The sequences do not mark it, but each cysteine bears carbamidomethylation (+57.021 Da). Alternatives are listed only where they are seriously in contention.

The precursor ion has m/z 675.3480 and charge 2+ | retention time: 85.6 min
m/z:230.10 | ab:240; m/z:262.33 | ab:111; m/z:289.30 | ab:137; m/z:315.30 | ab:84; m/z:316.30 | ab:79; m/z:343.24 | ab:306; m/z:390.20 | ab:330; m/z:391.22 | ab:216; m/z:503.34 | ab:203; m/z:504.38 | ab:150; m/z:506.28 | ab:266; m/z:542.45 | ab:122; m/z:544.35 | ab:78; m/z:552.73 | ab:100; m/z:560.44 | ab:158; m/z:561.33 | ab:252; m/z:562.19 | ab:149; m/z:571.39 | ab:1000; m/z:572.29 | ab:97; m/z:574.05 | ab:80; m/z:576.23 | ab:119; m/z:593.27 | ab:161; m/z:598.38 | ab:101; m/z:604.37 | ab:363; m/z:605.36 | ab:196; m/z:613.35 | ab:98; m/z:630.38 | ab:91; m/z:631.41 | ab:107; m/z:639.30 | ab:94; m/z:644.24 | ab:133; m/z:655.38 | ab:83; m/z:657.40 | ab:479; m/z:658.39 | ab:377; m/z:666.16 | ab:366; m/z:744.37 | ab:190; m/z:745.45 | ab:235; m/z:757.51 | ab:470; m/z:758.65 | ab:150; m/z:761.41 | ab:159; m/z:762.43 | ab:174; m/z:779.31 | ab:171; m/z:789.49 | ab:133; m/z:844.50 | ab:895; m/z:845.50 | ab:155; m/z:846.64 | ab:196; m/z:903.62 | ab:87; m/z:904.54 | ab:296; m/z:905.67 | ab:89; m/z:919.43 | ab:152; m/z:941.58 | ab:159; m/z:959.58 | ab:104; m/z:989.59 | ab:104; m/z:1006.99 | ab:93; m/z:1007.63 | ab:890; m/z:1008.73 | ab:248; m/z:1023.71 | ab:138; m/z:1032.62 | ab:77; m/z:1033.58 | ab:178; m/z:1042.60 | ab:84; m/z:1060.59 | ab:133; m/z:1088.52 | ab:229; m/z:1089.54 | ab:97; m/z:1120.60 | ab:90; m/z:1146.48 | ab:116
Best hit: DNIYSWPLVSR, probability 99%
Modifications: none
Molecular formula: C62H92N16O18
Calculated mass: 1348.6776 Da
Precursor error: +2.9 ppm
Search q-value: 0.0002
Organism: Myxococcus xanthus
Annotation: y5 = 571.39; y7 = 844.50; y8 = 1007.63; y6 = 757.51; parent-H2O^2 = 666.16; b3 = 343.24; b4 = 506.28; y8 13C = 1008.73; b2 = 230.10; b9 = 1088.52; b6-NH3 = 762.43; b6 = 779.31; b5 = 593.27; b6-H2O = 761.41; y7 13C = 845.50; y6 13C = 758.65; a9 = 1060.59; b5-NH3 = 576.23; y2 = 262.33; b8 or y8-H2O = 989.59; b9 13C = 1089.54; y5 13C = 572.29; y9 = 1120.60; a3 = 315.30

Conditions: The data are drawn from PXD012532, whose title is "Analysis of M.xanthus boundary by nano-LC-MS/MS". Material from Myxococcus xanthus DK 1622 was analysed. Conditions of this sample: strain: DK1622; material: colony cells from interaction zone; medium: CTT agar (1.5%); pairing: wild type with wild type (non-boundary); genotype: wild type. Proteolysis was carried out with trypsin. Run on LTQ Orbitrap Velos, fragmented with CID. Fragments were measured at unit resolution, so match them within 0.5 m/z.